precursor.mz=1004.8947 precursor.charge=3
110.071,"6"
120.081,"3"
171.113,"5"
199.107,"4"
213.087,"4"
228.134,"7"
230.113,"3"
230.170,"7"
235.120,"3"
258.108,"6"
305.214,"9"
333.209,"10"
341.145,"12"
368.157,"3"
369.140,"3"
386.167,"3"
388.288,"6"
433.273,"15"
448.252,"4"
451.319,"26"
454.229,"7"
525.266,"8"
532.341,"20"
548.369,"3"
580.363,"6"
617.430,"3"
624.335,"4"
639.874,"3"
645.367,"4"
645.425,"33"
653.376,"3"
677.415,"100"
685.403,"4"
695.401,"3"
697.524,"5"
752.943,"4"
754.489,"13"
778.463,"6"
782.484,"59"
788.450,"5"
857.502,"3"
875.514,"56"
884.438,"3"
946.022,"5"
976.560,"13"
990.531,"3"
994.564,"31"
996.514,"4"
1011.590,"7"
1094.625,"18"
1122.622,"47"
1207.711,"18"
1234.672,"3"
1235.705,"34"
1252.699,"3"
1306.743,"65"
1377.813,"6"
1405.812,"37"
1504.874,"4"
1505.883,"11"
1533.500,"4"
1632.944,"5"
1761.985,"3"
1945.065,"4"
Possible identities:
- [TMTpro]-QVIHPN[Deamidated]QIAVVQEQFTPTPEK[TMTpro] (0.98)
Modifications: a TMTpro tag on the N-terminus, deamidation on N6 and a TMTpro tag on K21; Precursor error: +1.5 ppm; Share of listed intensity explained: 88%; Backbone bonds with an ion: 18 of 20; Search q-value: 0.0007; Protein match: Citramalyl-CoA lyase, mitochondrial (Clybl, Q8R4N0); Protein's organism: Mus musculus; Observed mass: 3011.662 Da
Matched peaks: Imm-H (110.07), Imm-F (120.08), internal AV (171.11), internal TP (199.11), internal PN[Deamidated] (213.09), internal VQ (228.13), internal QE-CO (230.11), internal HP (235.12), internal QE (258.11), whole tag (305.21), internal PN[Deamidated]Q (341.15), internal QEQ-H2O (368.16), internal QEQ (386.17), b1 (433.27), y1 (451.32), internal PN[Deamidated]QI (454.23), internal PN[Deamidated]QIA (525.27), b2 (532.34), y2 (580.36), a3 (617.43), internal PN[Deamidated]QIAV (624.34), b9-NH3^2+ (645.37), b3 (645.43), y3 (677.42), b11^2+ (752.94), a4 (754.49), y4 (778.46), b4 (782.48), y5-H2O (857.50), y5 (875.51), y14^2+ (946.02), y6 (976.56), b6 (994.56), a7 (1094.63), b7 (1122.62), a8 (1207.71), y8-NH3 (1234.67), b8 (1235.71), b9 (1306.74), a10 (1377.81), b10 (1405.81), b11 (1504.87), b12 (1632.94), b13 (1761.99)

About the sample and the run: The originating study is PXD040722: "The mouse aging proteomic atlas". The sample is from Mus musculus. The sample: strain: C57BL/6J; genotype: wild type; mixed in run: ages 6, 15, 24 and 30 months. Digested with trypsin. MS instrument: Orbitrap Fusion Lumos.